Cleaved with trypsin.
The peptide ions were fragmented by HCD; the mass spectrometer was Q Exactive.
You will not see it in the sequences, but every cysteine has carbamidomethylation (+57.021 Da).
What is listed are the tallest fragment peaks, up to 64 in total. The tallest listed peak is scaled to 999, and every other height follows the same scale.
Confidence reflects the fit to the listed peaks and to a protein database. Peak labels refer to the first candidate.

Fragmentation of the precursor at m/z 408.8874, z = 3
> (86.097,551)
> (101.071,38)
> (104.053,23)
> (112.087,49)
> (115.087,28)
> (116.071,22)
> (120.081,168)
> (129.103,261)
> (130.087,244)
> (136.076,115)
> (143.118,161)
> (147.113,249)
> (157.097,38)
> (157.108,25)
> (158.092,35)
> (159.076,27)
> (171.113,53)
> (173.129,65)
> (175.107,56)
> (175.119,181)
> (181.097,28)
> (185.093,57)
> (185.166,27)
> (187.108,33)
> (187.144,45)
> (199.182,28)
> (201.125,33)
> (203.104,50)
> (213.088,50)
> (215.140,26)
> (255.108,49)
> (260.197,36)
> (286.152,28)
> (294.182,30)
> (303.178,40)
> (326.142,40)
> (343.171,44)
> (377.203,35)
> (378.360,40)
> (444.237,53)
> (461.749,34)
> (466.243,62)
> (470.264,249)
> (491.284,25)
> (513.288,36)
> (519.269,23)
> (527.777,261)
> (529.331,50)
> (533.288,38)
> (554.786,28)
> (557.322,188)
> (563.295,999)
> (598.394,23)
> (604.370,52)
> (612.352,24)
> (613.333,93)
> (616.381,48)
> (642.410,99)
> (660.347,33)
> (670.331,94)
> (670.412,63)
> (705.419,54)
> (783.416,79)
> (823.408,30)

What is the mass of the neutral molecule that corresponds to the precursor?
Taking the proton mass 1.00728 off the m/z and then multiplying by 3 gives 1223.640 Da.

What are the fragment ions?
| m/z | ion |
|---|---|
| 175.119 | y(1) +R |
| 303.178 | y(2) +Q |
| 466.243 | y(3) +Y |
| 670.331 | y(5) +GF |
| 783.416 | y(6) +I |
| 470.264 | y(7)²⁺ +R |
| 527.777 | y(8)²⁺ +D |
| 563.295 | y(9)²⁺ +A |
| 171.113 | b(2) +VA |
| 612.352 | b(6) |
| 461.749 | b(8)²⁺ +FY |
| 157.108 | y(1)-H2O |
| 158.092 | y(1)-NH3 |
| 286.152 | y(2)-NH3 |
| 519.269 | y(8)-NH3²⁺ |
| 554.786 | y(9)-NH3²⁺ |
| 143.118 | a(2) |
| 343.171 | int(ADR) |
| 86.097 | imm L/I |
| 101.071 | imm Q |
| 112.087 | imm R-NH3 |
| 120.081 | imm F |
| 136.076 | imm Y |

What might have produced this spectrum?
VADRIGFYQR, secure

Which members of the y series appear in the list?
y1, y2, y3, y5, y6, y7, y8 and y9.

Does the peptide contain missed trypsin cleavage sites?
Yes, 1; the enzyme did not cut after R4.

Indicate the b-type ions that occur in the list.
b2, b6 and b8.